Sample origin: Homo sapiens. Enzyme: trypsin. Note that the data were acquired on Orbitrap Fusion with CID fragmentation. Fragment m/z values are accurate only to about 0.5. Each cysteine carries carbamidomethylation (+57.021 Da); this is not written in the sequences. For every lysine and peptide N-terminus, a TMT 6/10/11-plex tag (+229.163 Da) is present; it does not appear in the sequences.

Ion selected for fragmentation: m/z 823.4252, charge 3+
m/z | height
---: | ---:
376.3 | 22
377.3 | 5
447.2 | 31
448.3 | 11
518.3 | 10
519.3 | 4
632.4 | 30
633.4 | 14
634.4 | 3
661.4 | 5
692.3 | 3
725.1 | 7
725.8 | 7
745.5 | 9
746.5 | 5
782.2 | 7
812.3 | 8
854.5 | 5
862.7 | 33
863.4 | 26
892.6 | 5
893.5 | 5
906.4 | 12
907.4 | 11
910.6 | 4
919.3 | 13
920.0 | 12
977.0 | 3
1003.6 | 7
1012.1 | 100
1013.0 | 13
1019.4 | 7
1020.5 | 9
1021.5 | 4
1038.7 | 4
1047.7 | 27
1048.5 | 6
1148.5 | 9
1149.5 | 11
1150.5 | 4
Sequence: TDALDQFERSPSCTPASK
Reliability: near certain
PTMs: only the fixed ones
Chemical formula: C99[13C]8H172N26[15N]2O36S
Precursor error: +4.8 ppm
Protein: Serine/threonine-protein kinase MRCK alpha (CDC42BPA, Q5VT25)
Species: Homo sapiens
Neutral mass: 2467.254 Da
Cleavage: one end was not made by the enzyme
What each peak is:
ion	m/z
y1	376.3
y1 isotope	377.3
y11^2+	725.1
b11^2+ or b5	745.5
y13^2+	862.7
y6	892.6
b14^2+	919.3
y16^2+	1012.1
b7	1020.5
b7 isotope	1021.5
b8	1149.5
b8 isotope	1150.5